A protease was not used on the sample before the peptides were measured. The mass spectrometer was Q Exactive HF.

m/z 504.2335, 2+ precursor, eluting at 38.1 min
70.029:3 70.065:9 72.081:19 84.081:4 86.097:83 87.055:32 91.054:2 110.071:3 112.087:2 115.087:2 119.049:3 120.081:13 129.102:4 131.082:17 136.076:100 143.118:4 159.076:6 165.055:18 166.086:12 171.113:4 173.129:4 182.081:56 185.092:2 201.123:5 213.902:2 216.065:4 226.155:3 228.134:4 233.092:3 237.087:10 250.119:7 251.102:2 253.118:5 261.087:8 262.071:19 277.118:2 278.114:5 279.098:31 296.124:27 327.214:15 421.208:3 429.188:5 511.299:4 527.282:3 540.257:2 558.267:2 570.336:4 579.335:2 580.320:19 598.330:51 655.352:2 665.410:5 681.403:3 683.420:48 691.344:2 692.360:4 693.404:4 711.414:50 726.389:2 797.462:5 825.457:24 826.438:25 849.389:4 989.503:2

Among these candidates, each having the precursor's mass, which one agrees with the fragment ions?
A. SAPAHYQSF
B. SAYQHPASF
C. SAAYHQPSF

Answer: B
Matched ions (b and y): 4 for A, 6 for B and 4 for C.

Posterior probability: 0.99
Fragment annotation: y1 (166.09) | y2 (253.12) | y4 (421.21) | y5 (558.27) | y7 (849.39) | b2 (159.08) | y5-H2O (540.26) | a2 (131.08) | internal YQH (429.19) | Imm-P (70.07) | Imm-H (110.07) | Imm-F (120.08) | Imm-Y (136.08)
Likely co-fragmented peptide: VARPSSINY, 2+, precursor 503.77. Ions: b2 (171.11) | y1 (182.08) | y2 (296.12) | b3 (327.21) | b5 (511.30) | b6 (598.33) | b7 (711.41) | b8 (825.46)